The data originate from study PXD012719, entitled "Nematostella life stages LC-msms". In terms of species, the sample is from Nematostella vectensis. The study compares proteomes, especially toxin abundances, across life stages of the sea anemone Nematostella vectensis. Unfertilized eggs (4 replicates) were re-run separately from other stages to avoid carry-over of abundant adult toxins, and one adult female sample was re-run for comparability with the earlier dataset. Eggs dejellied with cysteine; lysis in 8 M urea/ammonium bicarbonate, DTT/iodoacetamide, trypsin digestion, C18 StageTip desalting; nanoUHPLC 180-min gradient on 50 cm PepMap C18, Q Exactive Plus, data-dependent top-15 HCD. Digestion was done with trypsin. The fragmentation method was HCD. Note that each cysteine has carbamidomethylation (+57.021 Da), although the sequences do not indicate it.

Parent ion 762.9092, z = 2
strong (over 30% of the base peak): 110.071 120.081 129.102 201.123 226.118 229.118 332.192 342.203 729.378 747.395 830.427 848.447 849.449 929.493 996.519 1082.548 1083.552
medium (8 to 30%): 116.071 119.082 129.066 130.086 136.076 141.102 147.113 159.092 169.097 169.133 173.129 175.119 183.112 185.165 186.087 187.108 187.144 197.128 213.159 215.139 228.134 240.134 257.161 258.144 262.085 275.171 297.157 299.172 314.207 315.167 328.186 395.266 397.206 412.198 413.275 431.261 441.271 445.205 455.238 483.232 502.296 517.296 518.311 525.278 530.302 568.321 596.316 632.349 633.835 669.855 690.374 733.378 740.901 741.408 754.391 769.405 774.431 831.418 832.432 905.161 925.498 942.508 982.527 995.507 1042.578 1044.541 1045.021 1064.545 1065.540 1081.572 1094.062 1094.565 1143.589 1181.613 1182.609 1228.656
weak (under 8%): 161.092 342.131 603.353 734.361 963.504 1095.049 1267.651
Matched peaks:
ion	m/z
y1 +K	147.113
y2 +Q	275.171
y4 +EI	517.296
y6 +PD	729.378
y7 +T	830.427
y8 +V	929.493
y9 +L	1042.578
y10 +W	1228.656
b2 +AP	169.097
b3 +Q	297.157
b4 +W	483.232
b5 +L	596.316
y1-18	129.102
y1-17	130.086
y2-18	257.161
y2-17	258.144
y11-18^2+	669.855
a2	141.102
a4	455.238
a5	568.321
prec-17^2+	754.391
immonium W	159.092
Sequence: APQWLVTPDEIQK (very high)
Calculated monoisotopic mass: 1523.7984 Da; Error: +3.6 ppm; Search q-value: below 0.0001; Protein's organism: Nematostella vectensis; Measured neutral mass: 1523.804 Da; Order taken from the database: A1-P2, P8-D9, E10-I11